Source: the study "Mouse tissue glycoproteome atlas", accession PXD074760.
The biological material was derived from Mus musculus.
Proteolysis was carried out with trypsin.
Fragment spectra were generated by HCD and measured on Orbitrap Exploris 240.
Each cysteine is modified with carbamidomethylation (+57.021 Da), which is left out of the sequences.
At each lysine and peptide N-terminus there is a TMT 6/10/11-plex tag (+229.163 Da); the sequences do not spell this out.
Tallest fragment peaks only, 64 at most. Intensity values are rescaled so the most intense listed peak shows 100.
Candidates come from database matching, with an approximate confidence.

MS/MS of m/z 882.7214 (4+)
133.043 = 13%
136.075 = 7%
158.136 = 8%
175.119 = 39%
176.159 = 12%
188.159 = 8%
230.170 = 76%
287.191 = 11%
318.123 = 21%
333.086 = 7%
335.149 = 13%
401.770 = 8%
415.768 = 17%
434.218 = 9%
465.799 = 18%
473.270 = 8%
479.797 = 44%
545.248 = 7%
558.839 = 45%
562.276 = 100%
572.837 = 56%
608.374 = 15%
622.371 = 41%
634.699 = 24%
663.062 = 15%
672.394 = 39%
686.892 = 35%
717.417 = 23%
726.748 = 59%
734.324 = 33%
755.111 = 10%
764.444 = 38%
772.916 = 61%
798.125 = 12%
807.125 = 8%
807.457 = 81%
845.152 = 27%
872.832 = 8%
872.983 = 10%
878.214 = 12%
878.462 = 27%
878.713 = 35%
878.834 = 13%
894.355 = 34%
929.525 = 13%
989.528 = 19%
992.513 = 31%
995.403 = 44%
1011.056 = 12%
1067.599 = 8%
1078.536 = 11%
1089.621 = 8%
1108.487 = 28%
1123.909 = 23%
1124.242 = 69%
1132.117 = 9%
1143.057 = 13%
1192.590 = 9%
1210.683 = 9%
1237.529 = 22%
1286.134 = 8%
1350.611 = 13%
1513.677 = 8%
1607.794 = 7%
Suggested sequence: GWKQWVEGDKLYLELTCGDQVCR
Estimated confidence: 0.99
Other possibilities: none
Formula: C149[13C]12H250N37[15N]3O44S2
Calculated mass: 3526.8310 Da
Matched intensity: 77%
Protein match: Retinol-binding protein 2 (Rbp2, Q08652)
Location: 106-128
Peak assignments: {"175.119": "y(1)", "335.149": "y(2)", "434.218": "y(3)", "562.276": "y(4)", "734.324": "y(6)", "894.355": "y(7)", "995.403": "y(8)", "1108.487": "y(9)", "1237.529": "y(10)", "1350.611": "y(11)", "1513.677": "y(12)", "992.513": "y(14)²⁺", "1078.536": "y(16)²⁺", "1143.057": "y(17)²⁺", "1192.590": "y(18)²⁺", "287.191": "b(1)", "473.270": "b(2)", "415.768": "b(3)²⁺", "479.797": "b(4)²⁺", "572.837": "b(5)²⁺", "622.371": "b(6)²⁺", "686.892": "b(7)²⁺", "772.916": "b(9)²⁺", "634.699": "b(10)³⁺", "672.394": "b(11)³⁺", "1089.621": "b(12)²⁺", "726.748": "b(12)³⁺", "764.444": "b(13)³⁺", "1210.683": "b(14)²⁺", "807.457": "b(14)³⁺", "845.152": "b(15)³⁺", "878.834": "b(16)³⁺", "989.528": "b(19)³⁺", "318.123": "y(2)-NH3", "545.248": "y(4)-NH3", "878.214": "precursor-H2O⁴⁺", "878.462": "precursor-NH3⁴⁺", "333.086": "internal CGD", "133.043": "imm C(cam)", "136.075": "imm Y", "230.170": "tag ion", "878.713": "precursor-NH3⁴⁺ iso1"}